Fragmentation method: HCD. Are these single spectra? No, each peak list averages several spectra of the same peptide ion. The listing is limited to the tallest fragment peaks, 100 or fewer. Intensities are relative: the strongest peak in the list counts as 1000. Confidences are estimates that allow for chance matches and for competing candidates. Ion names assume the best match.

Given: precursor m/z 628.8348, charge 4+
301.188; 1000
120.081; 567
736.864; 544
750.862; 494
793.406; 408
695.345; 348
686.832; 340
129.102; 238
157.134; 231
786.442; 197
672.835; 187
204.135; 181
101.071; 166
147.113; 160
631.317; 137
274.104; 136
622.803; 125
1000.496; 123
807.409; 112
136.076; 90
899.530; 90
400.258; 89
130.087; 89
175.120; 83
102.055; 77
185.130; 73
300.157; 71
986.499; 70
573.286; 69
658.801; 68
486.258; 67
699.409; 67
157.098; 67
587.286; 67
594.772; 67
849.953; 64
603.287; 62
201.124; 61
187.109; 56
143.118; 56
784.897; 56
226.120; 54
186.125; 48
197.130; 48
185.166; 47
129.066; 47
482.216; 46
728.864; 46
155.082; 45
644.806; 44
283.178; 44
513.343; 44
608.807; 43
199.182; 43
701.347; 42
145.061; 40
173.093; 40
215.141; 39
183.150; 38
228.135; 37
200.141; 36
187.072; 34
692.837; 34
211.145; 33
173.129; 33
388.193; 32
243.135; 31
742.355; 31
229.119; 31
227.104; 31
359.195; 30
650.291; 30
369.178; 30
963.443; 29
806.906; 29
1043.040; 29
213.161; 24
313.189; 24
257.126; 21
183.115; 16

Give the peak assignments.
y1+ +K at 147.113 | y2+ +G at 204.135 | y3+ +P at 301.188 | y4+ +V at 400.258 | y5+ +L at 513.343 | y7+ +GE at 699.409 | y8+ +S at 786.442 | y9+ +L at 899.530 | b2+ +AI at 185.130 | b3+ +Q at 313.189 | b8+ at 963.443 | y1-H2O+ at 129.102 | y1-NH3+ at 130.087 | y2-H2O+ at 186.125 | y2-NH3+ at 187.109 | y3-H2O+ at 283.178 | a2+ at 157.134 | SGE internal at 274.104 | GEL internal at 300.157 | imm Q at 101.071 | imm E at 102.055

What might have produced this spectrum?
- AIQQQIENPLAQQILSGELVPGK with a potassium ion in place of a proton (+37.956 Da) (unlocalised) | confident

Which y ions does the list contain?
y1, y2, y3, y4, y5, y7, y8 and y9.

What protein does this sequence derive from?
Chaperone protein ClpB (clpB, P63284), residues 820 to 842.

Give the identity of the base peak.
Identity of m/z 301.188: y3+ - the last 3 residues (PGK), charge 1+.